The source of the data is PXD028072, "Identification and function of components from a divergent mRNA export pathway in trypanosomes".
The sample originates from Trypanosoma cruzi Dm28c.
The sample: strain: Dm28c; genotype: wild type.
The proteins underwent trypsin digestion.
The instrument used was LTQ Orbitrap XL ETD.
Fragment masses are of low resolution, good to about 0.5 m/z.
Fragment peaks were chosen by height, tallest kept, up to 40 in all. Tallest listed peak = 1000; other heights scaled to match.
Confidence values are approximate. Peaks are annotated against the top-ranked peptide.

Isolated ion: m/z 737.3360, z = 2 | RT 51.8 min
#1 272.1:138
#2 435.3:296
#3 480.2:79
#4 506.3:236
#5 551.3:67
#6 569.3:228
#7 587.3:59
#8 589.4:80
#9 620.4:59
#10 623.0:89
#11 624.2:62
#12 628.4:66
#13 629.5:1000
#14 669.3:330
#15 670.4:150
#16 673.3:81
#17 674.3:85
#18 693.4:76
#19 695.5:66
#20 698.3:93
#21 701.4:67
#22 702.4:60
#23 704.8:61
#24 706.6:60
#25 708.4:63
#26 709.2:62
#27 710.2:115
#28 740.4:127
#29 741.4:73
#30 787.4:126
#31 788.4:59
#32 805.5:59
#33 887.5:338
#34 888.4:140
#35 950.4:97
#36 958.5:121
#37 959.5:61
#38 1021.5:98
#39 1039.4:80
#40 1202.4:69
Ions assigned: y2 (272.1), y3 (435.3), y4 (506.3), y5 (669.3), y6 (740.4), y7 (887.5), y8 (958.5), y11^2+ (629.5), y12^2+ (673.3), b6 (587.3), b8 (805.5), b10 (1039.4), b11 (1202.4), y11-H2O^2+ (620.4), b6-H2O (569.3), b8-H2O (787.4), b9-H2O (950.4), b10-H2O (1021.5), y5 13C (670.4), y6 13C (741.4), b8-H2O 13C (788.4), y7 13C (888.4), y8 13C (959.5)
Top candidate: ESPSDAFAYAYPR
Est. probability: 99%
Chemical formula: C67H92N16O22
Error: +0.2 ppm
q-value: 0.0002
Precursor neutral mass: 1472.657 Da
Residues whose order the peaks leave open: P3-D5, P12-R13